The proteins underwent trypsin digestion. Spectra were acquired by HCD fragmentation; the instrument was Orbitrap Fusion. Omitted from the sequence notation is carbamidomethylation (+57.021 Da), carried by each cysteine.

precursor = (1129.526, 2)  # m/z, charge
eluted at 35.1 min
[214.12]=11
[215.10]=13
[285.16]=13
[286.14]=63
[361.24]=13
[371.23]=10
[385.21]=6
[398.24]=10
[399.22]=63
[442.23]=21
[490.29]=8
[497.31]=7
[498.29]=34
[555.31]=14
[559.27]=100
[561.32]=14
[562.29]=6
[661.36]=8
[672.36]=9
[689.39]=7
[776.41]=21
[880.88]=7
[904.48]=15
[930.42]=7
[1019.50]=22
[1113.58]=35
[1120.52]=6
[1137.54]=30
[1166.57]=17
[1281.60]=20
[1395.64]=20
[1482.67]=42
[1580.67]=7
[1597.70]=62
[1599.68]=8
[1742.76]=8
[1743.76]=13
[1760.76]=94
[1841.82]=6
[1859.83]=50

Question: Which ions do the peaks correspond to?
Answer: 361.24 -> y(3); 490.29 -> y(4); 561.32 -> y(5); 689.39 -> y(6); 776.41 -> y(7); 904.48 -> y(8); 1019.50 -> y(9); 1166.57 -> y(10); 1281.60 -> y(11); 1395.64 -> y(12); 1597.70 -> y(14); 1760.76 -> y(15); 880.88 -> y(15)++; 1859.83 -> y(16); 930.42 -> y(16)++; 215.10 -> b(2); 286.14 -> b(3); 399.22 -> b(4); 498.29 -> b(5); 661.36 -> b(6); 672.36 -> y(6)-NH3; 1580.67 -> y(14)-NH3; 1742.76 -> y(15)-H2O; 1841.82 -> y(16)-H2O; 371.23 -> a(4); 1120.52 -> parent-H2O++; 1743.76 -> y(15)-H2O isotope

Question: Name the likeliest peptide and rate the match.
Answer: N(deam)VAIVYDSNDFDQSQAETLK
Certainty: 0.95